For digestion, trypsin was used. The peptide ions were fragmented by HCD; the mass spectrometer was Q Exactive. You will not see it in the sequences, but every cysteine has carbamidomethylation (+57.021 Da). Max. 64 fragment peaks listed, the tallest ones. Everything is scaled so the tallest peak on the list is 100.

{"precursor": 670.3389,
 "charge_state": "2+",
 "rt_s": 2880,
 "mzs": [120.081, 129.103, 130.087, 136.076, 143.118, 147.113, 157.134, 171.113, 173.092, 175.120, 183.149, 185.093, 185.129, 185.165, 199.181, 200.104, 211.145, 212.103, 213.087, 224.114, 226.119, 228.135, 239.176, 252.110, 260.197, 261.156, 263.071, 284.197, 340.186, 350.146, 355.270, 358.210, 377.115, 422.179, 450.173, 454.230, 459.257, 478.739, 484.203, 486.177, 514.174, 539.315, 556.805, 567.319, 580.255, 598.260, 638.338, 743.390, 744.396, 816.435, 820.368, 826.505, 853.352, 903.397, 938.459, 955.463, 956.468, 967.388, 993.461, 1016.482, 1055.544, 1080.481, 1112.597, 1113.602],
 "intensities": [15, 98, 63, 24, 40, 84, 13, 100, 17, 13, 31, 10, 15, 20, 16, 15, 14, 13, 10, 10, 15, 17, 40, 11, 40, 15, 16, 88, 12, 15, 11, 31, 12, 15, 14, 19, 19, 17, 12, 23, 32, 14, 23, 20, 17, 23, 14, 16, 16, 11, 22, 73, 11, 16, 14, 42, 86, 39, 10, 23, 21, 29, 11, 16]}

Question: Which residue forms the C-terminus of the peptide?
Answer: Lysine, K.

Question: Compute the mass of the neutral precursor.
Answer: Take the m/z, subtract 1.00728, multiply what remains by 2, and you get 1338.663 Da.

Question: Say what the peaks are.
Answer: 129.10: y1-H2O, 130.09: y1-NH3, 147.11: y1, 260.20: y2, 263.07: b2, 340.19: internal PIE, 355.27: y3-H2O, 377.12: b3, 450.17: b4-CH4SO, 454.23: internal PIEN, 484.20: b8++, 486.18: a4, 514.17: b4, 567.32: internal PIENL, 638.34: precursor-CH4SO++, 826.51: y7, 853.35: b7, 903.40: b8-CH4SO, 967.39: b8, 1016.48: b9-CH4SO, 1080.48: b9

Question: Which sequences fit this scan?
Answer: M[+15.9949]DNHPIENLLK 99%

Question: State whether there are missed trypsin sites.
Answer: Missed cleavages: none.